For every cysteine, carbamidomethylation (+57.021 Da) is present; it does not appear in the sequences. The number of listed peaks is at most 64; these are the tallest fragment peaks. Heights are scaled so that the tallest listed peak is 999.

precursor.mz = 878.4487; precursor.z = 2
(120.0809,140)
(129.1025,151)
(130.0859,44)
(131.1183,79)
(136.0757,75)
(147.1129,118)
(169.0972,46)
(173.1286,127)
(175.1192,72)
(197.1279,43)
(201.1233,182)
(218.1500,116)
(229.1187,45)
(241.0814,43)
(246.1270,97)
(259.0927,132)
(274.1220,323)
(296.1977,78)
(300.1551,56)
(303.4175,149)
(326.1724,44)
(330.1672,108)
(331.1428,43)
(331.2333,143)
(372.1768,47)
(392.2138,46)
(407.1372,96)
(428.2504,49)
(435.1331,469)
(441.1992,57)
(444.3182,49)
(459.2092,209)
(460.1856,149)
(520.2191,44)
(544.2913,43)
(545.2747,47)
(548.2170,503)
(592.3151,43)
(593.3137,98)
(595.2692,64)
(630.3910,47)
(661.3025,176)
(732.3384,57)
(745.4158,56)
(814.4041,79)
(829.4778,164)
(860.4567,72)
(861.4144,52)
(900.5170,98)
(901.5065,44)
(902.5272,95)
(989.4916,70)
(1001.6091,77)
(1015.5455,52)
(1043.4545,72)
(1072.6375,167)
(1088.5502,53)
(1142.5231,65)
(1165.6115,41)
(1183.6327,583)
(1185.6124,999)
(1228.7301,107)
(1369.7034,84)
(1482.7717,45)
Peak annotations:
y1-H2O: 129.1025
y1-NH3: 130.0859
y1: 147.1129
a2: 246.1270
b2: 274.1220
internal LGE: 300.1551
internal CLG: 331.1428
y4: 392.2138
internal LVQS: 428.2504
internal CLGE: 460.1856
y12²⁺: 592.3151
y8: 829.4778
y9: 900.5170
y10: 1015.5455
y12-H2O: 1165.6115
y12: 1183.6327
y14: 1369.7034
y15: 1482.7717
Match: ICLGEPADAPLVQSGTK (very high)
Modified residues: only the fixed ones
Formula: C75H126N20O26S
Error: -2.5 ppm
Order not fixed by the main ion series: I1-C2, G4-E5, P6-A7, P10-Q13, S14-T16

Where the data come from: Proteolysis: trypsin. Fragmentation technique: HCD.